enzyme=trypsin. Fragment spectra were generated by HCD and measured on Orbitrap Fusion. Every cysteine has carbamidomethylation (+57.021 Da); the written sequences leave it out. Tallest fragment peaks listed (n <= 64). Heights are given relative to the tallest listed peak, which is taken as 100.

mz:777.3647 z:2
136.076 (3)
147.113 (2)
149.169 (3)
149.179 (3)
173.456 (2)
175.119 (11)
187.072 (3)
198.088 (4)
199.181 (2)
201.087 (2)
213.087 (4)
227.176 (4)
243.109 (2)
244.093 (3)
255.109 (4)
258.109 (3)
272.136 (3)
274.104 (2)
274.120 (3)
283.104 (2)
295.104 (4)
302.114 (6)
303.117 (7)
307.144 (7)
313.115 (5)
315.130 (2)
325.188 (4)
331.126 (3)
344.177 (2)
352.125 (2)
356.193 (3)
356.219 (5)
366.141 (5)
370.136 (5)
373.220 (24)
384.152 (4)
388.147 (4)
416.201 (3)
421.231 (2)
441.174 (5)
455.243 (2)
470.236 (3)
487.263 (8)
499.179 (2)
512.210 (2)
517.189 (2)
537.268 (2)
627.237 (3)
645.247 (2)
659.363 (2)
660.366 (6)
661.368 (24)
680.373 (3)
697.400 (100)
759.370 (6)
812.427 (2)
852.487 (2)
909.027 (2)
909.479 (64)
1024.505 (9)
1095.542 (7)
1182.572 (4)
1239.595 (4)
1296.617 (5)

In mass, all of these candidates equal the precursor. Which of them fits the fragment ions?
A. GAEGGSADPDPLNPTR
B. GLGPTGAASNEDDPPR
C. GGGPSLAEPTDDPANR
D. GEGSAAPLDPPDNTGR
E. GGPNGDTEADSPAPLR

GAEGGSADPDPLNPTR, choice A.

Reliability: firm, 99%
Ions assigned: 175.119 is y1, 187.072 is int(EG), 201.087 is int(AE), 213.087 is int(DP), 244.093 is int(EGG), 258.109 is b3, 274.104 is int(SAD), 315.130 is b4, 325.188 is int(PLN), 331.126 is int(EGGS), 356.193 is y3-NH3, 373.220 is y3, 441.174 is b6-H2O, 455.243 is y8 2+, 470.236 is y4-NH3, 487.263 is y4, 512.210 is b7-H2O, 537.268 is int(PDPLN), 627.237 is b8-H2O, 645.247 is b8, 680.373 is y6-NH3, 697.400 is y6, 812.427 is y7, 909.479 is y8, 1024.505 is y9, 1095.542 is y10, 1182.572 is y11, 1239.595 is y12, 1296.617 is y13